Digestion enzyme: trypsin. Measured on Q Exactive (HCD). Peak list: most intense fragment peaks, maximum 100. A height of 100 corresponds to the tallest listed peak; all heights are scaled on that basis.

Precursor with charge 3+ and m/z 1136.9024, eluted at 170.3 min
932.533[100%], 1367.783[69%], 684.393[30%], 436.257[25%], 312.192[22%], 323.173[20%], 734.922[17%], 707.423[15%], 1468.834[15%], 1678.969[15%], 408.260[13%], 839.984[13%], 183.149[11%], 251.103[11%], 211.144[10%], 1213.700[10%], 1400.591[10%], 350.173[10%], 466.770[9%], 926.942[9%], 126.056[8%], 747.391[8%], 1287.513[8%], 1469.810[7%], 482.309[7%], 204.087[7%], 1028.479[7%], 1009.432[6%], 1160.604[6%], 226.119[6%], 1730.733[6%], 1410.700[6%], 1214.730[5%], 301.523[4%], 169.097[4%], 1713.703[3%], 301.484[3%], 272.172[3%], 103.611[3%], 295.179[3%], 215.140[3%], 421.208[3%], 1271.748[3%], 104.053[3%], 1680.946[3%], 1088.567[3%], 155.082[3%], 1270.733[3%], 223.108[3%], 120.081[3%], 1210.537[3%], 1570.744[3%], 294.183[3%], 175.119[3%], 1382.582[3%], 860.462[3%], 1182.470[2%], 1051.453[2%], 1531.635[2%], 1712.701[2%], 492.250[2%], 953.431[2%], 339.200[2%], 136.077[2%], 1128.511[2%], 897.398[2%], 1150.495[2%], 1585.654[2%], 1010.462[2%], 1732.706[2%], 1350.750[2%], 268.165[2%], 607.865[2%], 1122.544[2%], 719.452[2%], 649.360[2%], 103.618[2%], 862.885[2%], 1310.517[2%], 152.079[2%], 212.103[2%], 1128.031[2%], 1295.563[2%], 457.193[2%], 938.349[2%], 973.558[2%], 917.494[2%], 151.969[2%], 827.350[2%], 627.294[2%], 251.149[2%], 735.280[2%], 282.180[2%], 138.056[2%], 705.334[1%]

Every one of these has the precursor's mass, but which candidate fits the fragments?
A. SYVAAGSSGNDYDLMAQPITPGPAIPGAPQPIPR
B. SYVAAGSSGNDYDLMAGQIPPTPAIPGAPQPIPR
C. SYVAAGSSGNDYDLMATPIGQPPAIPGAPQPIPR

Candidate A, SYVAAGSSGNDYDLMAQPITPGPAIPGAPQPIPR.

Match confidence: secure
Peaks accounted for:
y9	932.533
y14	1367.783
y14²⁺	684.393
internal-PQPI	436.257
internal-PIT	312.192
internal-PQP	323.173
y15²⁺	734.922
y6	707.423
y15	1468.834
y17	1678.969
y17²⁺	839.984
internal-PI-CO	183.149
b2	251.103
internal-PI	211.144
y12	1213.700
b14	1400.591
b3	350.173
y9²⁺	466.770
b13	1287.513
y4	482.309
b11	1009.432
internal-QP	226.119
b17	1730.733
internal-PA	169.097
b17-NH3	1713.703
y2	272.172
internal-IT	215.140
b4	421.208
imm. M	104.053
internal-PG	155.082
y13	1270.733
a2	223.108
internal-PIT-H2O	294.183
y1	175.119
b14-H2O	1382.582
b15	1531.635
b17-H2O	1712.701
b5	492.250
internal-QPI	339.200
imm. Y	136.077
b16-NH3	1585.654
y14-NH3	1350.750
internal-IPG	268.165
internal-PAI	282.180